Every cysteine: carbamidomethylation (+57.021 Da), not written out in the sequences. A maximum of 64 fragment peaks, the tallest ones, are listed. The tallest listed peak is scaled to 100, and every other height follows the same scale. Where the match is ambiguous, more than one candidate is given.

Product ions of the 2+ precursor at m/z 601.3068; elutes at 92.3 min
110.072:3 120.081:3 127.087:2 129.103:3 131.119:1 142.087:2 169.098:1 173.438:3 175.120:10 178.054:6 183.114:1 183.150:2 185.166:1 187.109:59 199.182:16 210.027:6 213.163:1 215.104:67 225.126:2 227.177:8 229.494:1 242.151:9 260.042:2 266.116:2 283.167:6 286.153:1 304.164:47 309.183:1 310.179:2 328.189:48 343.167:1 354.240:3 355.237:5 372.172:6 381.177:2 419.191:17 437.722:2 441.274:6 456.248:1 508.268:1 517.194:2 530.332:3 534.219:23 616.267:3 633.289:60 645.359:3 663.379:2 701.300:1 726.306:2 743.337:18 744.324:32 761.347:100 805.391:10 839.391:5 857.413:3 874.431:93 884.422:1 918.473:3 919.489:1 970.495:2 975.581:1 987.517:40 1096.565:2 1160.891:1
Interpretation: DVLLQVDDER
Match probability: 0.99
Modified residues: none
Mass error: +0.3 ppm
Intensity explained: 89%
Source protein: Myosin-9 (MYH9, P35579)
Residues: 1846-1855
Taxon: Homo sapiens
Observed mass: 1200.599 Da
Annotated peaks:
175.120  y1
304.164  y2
419.191  y3
534.219  y4
633.289  y5
761.347  y6
381.177  y6 2+
874.431  y7
437.722  y7 2+
987.517  y8
215.104  b2
328.189  b3
441.274  b4
286.153  y2-H2O
517.194  y4-NH3
616.267  y5-NH3
743.337  y6-H2O
744.324  y6-NH3
372.172  y6-H2O 2+
857.413  y7-NH3
970.495  y8-NH3
310.179  b3-H2O
187.109  a2
185.166  int(VL-CO)
199.182  int(LL-CO)
213.163  int(VL)
227.177  int(LL)
242.151  int(LQ)
355.237  int(LLQ)
456.248  int(LQVD)
Probable second peptide in the scan: EGPLCDELIR (2+, m/z 601.30): y4 530.332, y5 645.359, y6 805.391, y7 918.473

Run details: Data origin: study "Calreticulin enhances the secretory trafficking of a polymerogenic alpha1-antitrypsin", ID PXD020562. The sample is from Homo sapiens. Sample conditions: strain: Huh7.5; material: hepatoma cells; treatment: transfected with eYFP-ATZ; extract: GFP-Trap pull-down of eYFP-ATZ. Protease for the digest: trypsin. Acquired with HCD fragmentation.